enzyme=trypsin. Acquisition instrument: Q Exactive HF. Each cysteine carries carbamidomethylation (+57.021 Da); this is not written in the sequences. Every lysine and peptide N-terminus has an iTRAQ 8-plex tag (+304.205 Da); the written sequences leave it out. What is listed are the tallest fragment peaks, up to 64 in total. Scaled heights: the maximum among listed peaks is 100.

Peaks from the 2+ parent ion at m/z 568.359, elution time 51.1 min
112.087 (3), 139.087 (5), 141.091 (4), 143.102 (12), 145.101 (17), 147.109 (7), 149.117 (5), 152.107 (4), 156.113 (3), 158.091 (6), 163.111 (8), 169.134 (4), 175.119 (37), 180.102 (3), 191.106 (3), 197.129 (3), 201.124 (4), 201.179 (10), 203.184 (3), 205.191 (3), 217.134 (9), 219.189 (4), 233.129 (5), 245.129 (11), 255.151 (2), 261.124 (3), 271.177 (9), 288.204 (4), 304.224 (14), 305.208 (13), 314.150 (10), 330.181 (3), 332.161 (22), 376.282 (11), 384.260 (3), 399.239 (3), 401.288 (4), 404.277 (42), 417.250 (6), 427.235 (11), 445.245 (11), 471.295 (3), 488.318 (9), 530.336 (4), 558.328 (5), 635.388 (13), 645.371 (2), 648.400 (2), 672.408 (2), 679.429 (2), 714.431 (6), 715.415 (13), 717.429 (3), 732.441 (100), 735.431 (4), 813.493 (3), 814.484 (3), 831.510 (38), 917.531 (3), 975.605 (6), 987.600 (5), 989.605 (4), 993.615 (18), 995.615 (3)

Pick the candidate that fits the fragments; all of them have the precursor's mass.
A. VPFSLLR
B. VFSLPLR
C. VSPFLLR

A, peptide VPFSLLR. Matched fragment ions of the b and y series: 9 for A, 4 for B and 6 for C.

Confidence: very high, 99%
Fragment matches:
m/z 112.087: imm. R-17
m/z 158.091: y1-17
m/z 175.119: y1
m/z 201.124: int(SL)
m/z 217.134: int(PF-28)
m/z 245.129: int(PF)
m/z 271.177: y2-17
m/z 288.204: y2
m/z 314.150: int(PFS-18)
m/z 332.161: int(PFS)
m/z 376.282: a1
m/z 384.260: y3-17
m/z 401.288: y3
m/z 404.277: b1
m/z 445.245: int(PFSL)
m/z 471.295: y4-17
m/z 488.318: y4
m/z 558.328: int(PFSLL)
m/z 635.388: y5
m/z 648.400: b3
m/z 714.431: y6-18
m/z 715.415: y6-17
m/z 717.429: b4-18
m/z 732.441: y6
m/z 735.431: b4